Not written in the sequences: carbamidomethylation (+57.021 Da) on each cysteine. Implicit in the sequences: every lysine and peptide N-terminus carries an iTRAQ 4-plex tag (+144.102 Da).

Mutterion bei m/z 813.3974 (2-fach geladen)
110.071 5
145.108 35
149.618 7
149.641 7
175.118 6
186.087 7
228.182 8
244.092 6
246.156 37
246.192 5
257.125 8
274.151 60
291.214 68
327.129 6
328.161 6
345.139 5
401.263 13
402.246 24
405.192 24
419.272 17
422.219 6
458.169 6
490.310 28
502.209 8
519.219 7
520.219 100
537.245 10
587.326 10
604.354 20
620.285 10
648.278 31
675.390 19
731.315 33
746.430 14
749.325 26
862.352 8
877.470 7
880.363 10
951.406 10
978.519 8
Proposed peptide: EMDQTMAANAQK (99%)
Mods: only the fixed ones
Elemental formula: C60[13C]6H112N18[15N]2O23S2
Calculated monoisotopic mass: 1624.7793 Da
Error: +0.6 ppm
Cleavages seen: 11 of 11
Protein's organism: Mus musculus
Precursor neutral mass: 1624.780 Da
Stretches of unproven order: none
Peak annotations: y1 (291.214), y2 (419.272), y3 (490.310), y4 (604.354), y5 (675.390), y6 (746.430), y7 (877.470), y8 (978.519), b1 (274.151), b2 (405.192), b3 (520.219), b4 (648.278), b5 (749.325), b6 (880.363), b7 (951.406), y2-18 (401.263), y2-17 (402.246), y4-17 (587.326), b3-18 (502.209), b5-18 (731.315), b6-18 (862.352), a1 (246.156), a4 (620.285), int. AN (186.087), int. DQ (244.092), int. AAN (257.125), int. DQT-18 (327.129), int. AANA (328.161), int. DQT (345.139), intact tag (145.108)

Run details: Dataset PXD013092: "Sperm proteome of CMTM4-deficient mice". The biological material was derived from Mus musculus. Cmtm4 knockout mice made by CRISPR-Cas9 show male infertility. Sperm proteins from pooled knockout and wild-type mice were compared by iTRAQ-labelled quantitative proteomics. Experimental condition: material: sperm; itraq mix: Cmtm4 knockout and wild type. For digestion, trypsin was used. Data acquired on Q Exactive.